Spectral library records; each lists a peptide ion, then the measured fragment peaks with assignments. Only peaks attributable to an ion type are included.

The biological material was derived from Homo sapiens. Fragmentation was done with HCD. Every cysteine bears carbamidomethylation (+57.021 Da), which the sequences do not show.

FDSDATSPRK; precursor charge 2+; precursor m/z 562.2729
m/z=120.081 | int=100 | ion=Imm-F
m/z=129.102 | int=6 | ion=y1-H2O
m/z=147.113 | int=4 | ion=y1
m/z=175.071 | int=4 | ion=int. DS-CO
m/z=203.066 | int=9 | ion=int. DS
m/z=235.108 | int=30 | ion=a2
m/z=263.103 | int=35 | ion=b2
m/z=274.103 | int=4 | ion=int. SDA
m/z=318.093 | int=5 | ion=int. DSD
m/z=330.195 | int=4 | ion=y6 2+
m/z=350.135 | int=4 | ion=b3
m/z=383.240 | int=5 | ion=y3-NH3
m/z=400.267 | int=12 | ion=y3
m/z=431.225 | int=8 | ion=y8 2+
m/z=447.151 | int=4 | ion=b4-H2O
m/z=465.162 | int=4 | ion=b4
m/z=487.299 | int=20 | ion=y4
m/z=488.738 | int=6 | ion=y9 2+
m/z=588.347 | int=36 | ion=y5
m/z=659.384 | int=43 | ion=y6
m/z=774.411 | int=19 | ion=y7
m/z=843.432 | int=4 | ion=y8-H2O
m/z=844.414 | int=3 | ion=y8-NH3
m/z=861.443 | int=50 | ion=y8
m/z=958.459 | int=6 | ion=y9-H2O
m/z=976.470 | int=25 | ion=y9
Confidence in the match: firm

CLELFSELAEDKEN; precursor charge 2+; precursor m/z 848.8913
m/z=102.055 | int=15 | ion=Imm-E
m/z=120.081 | int=43 | ion=Imm-F
m/z=133.043 | int=12 | ion=a1
m/z=215.139 | int=11 | ion=int. LE-CO
m/z=243.134 | int=16 | ion=int. LE
m/z=244.092 | int=10 | ion=y2-H2O
m/z=244.129 | int=12 | ion=int. DK
m/z=245.076 | int=8 | ion=y2-NH3
m/z=246.127 | int=100 | ion=a2
m/z=274.122 | int=51 | ion=b2
m/z=373.171 | int=10 | ion=y3-NH3
m/z=390.198 | int=16 | ion=y3
m/z=403.164 | int=88 | ion=b3
m/z=505.227 | int=17 | ion=y4
m/z=516.248 | int=12 | ion=b4
m/z=634.267 | int=14 | ion=y5
m/z=705.306 | int=13 | ion=y6
m/z=818.391 | int=9 | ion=y7
m/z=1034.464 | int=18 | ion=y9
m/z=1181.535 | int=15 | ion=y10
Confidence in the match: firm

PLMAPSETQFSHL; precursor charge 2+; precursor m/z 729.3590
m/z=101.071 | int=10 | ion=Imm-Q
m/z=110.072 | int=19 | ion=Imm-H
m/z=120.081 | int=20 | ion=Imm-F
m/z=183.149 | int=84 | ion=a2
m/z=185.091 | int=4 | ion=int. PS
m/z=211.144 | int=100 | ion=b2
m/z=251.149 | int=4 | ion=y2-H2O
m/z=269.160 | int=10 | ion=y2
m/z=342.185 | int=44 | ion=b3
m/z=356.193 | int=4 | ion=y3
m/z=385.227 | int=10 | ion=a4
m/z=413.222 | int=21 | ion=b4
m/z=503.258 | int=10 | ion=y4
m/z=523.250 | int=14 | ion=y9 2+
m/z=690.306 | int=4 | ion=int. PSETQF
m/z=732.362 | int=8 | ion=y6
m/z=1045.496 | int=65 | ion=y9
m/z=1116.534 | int=24 | ion=y10
m/z=1247.574 | int=24 | ion=y11
Confidence in the match: firm

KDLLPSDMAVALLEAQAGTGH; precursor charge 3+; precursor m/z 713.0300
m/z=156.077 | int=67 | ion=y1
m/z=199.181 | int=38 | ion=int. LL-CO
m/z=213.100 | int=38 | ion=y2
m/z=215.139 | int=44 | ion=int. LE-CO
m/z=227.175 | int=38 | ion=int. LL
m/z=243.133 | int=44 | ion=int. LE
m/z=275.175 | int=61 | ion=b5-H2O 2+
m/z=371.166 | int=52 | ion=y4
m/z=442.204 | int=70 | ion=y5
m/z=470.301 | int=56 | ion=b4
m/z=553.238 | int=45 | ion=y6-NH3
m/z=601.261 | int=44 | ion=int. PSDMAV
m/z=641.297 | int=72 | ion=y7
m/z=752.330 | int=43 | ion=y8-H2O
m/z=770.337 | int=89 | ion=y8
m/z=883.426 | int=67 | ion=y9
m/z=900.435 | int=43 | ion=b8
m/z=971.485 | int=95 | ion=b9
m/z=1067.549 | int=33 | ion=y11
m/z=1070.547 | int=40 | ion=b10
m/z=1141.591 | int=100 | ion=b11
m/z=1254.676 | int=51 | ion=b12
Confidence in the match: good